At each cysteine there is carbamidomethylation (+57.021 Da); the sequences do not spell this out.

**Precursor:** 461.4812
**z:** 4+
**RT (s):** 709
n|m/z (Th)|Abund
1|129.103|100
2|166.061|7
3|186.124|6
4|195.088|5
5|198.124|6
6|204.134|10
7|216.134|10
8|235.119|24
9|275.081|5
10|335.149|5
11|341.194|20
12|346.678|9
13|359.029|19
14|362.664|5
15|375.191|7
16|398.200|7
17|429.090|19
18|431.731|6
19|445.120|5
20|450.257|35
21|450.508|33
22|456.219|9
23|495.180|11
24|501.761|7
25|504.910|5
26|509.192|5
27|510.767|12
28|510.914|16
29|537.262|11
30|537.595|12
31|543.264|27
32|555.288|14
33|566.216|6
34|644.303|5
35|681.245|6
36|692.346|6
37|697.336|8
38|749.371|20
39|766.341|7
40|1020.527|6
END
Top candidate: SKPHCNVGTIGHVDHGK
P(correct): 99%
Modified residues: only the fixed ones
Chemical formula: C77H123N27O24S
Error: +0.1 ppm
Share of listed intensity explained: 58%
Bonds covered: 12 of 16
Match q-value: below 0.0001
Order not shown by the fragments: S1-K2, C5-N6, G8-T9, G16-K17
Fragment matches: 129.103 is y1-H2O; 186.124 is y2-H2O; 198.124 is b2-H2O; 204.134 is y2; 216.134 is b2; 341.194 is y3; 346.678 is y6++; 362.664 is b6++; 375.191 is y7++; 431.731 is y8++; 456.219 is y4; 501.761 is y10-H2O++; 509.192 is internal-PHCN; 510.767 is y10++; 510.914 is y14+++; 543.264 is y15+++; 555.288 is y5; 692.346 is y6; 697.336 is y13++; 749.371 is y7; 1020.527 is y10

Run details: The sample originates from Nezara viridula. Sample details: material: salivary glands; sex and stage: mature female; extract: soluble protein extract, trypsin digest. Protease used: trypsin. Spectra were acquired on Q Exactive Plus.